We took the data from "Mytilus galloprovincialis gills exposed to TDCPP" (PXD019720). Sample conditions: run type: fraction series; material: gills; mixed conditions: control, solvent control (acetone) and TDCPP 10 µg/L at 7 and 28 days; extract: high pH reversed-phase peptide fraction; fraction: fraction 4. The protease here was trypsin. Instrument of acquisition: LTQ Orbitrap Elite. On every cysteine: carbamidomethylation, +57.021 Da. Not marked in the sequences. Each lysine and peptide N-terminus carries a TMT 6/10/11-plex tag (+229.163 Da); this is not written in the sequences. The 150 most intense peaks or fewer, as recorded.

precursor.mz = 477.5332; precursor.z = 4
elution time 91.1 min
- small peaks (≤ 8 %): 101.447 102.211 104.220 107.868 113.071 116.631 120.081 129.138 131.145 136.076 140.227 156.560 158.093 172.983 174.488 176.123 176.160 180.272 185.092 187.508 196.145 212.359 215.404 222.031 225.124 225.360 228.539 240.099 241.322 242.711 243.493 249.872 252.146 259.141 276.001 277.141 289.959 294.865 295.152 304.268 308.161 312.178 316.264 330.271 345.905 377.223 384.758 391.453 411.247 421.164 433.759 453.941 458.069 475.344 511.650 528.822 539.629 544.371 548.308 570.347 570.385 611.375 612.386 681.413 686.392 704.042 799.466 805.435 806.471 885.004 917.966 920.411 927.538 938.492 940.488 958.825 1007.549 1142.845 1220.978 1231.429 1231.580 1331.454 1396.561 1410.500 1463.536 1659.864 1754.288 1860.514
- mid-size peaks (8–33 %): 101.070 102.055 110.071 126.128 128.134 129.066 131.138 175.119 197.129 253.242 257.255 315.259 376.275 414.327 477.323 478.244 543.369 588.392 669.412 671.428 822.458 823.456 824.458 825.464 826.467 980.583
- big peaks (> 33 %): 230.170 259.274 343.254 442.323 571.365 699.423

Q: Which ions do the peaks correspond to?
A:
175.119 y1+
312.178 y2+
411.247 y3+
384.758 y4++
980.583 y6+
548.308 y7++
343.254 b1+
442.323 b2+
571.365 b3+
699.423 b4+
927.538 b6+
158.093 y1-NH3+
295.152 y2-NH3+
433.759 y5-NH3++
681.413 b4-H2O+
315.259 a1+
414.327 a2+
543.369 a3+
671.428 a4+
570.347 int. PDK
669.412 int. PDKV
806.471 int. PDKVH
101.070 Imm-Q
102.055 Imm-E
110.071 Imm-H
230.170 intact tag
126.128 reporter
128.134 reporter
129.138 reporter
131.138 reporter
131.145 reporter
176.123 y1+ isotope
316.264 a1+ isotope
544.371 a3+ isotope

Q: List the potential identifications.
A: LVEQIDPDKVHR
Conf.: high

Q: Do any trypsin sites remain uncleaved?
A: Missed sites: 1, after K9.